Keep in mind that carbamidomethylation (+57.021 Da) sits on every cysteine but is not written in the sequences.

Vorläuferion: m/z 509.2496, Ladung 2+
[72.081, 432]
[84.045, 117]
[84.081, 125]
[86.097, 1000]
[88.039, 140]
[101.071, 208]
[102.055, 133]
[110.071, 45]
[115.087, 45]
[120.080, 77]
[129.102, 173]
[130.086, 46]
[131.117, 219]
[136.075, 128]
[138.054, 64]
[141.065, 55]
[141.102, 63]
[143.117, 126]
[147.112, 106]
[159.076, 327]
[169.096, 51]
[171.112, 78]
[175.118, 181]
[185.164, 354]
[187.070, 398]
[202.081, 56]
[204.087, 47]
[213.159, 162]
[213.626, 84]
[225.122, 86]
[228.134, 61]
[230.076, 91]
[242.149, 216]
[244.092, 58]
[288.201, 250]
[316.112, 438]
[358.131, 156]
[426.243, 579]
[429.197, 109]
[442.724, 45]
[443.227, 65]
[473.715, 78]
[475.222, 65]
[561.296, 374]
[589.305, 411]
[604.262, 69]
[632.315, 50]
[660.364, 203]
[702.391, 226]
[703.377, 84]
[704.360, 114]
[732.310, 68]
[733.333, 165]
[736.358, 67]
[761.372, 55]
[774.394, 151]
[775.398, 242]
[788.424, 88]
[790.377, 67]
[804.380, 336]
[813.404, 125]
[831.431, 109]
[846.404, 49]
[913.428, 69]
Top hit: NDQVGTDLR, probability 0.99
PTMs: none
Formula: C40H68N14O17
Theoretical neutral mass: 1016.4887 Da
Mass error: -4.0 ppm
Intensity explained: 32%
Bonds covered: 5 of 8
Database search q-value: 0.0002
Observed mass: 1016.485 Da
Order taken from the database: N1-D2, G5-D7
Peak identities:
ion	m/z
y1	175.118
y2	288.201
y5	561.296
y6	660.364
y7	788.424
b2	230.076
b3	358.131
y8-H2O^2	443.227
a2	202.081
immonium V	72.081
immonium Q-NH3	84.045
immonium L/I	86.097
immonium D	88.039
immonium Q	101.071

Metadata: The proteins were cleaved with trypsin. Mass spectrometer Q Exactive, fragmentation HCD.